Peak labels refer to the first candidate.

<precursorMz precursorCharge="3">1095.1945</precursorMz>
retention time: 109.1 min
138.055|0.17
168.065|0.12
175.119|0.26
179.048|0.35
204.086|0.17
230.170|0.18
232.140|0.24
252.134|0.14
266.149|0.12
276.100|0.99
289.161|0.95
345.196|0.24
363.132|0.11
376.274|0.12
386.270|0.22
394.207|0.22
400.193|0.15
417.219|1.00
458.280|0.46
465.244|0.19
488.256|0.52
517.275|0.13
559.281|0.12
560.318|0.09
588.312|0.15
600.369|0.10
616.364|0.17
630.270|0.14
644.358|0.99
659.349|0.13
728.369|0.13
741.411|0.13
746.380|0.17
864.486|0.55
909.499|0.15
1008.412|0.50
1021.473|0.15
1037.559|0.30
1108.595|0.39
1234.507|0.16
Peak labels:
175.119 y1+
230.170 intact tag
232.140 y2+
266.149 internal PPA
289.161 y3+
345.196 b1+
394.207 internal PPAQ
400.193 y4-NH3+
417.219 y4+
458.280 b2+
465.244 internal PPAQA
488.256 y5+
616.364 a3+
630.270 internal PTSSQE
644.358 b3+
741.411 b4+
909.499 b6+
1008.412 y10+
1037.559 b7+
1108.595 b8+
1234.507 y12+
Putative IDs:
1. [+229.1629]-DIWPPAQAPTSSQELAGAPEPQGSC[+47.9847]AQGGR	very low
Precursor neutral mass: 3282.562 Da

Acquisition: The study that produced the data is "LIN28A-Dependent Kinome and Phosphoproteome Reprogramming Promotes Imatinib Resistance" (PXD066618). The specimen is from Homo sapiens. The proteins were cleaved with trypsin. Precursors were fragmented using HCD; instrument: Q Exactive Plus.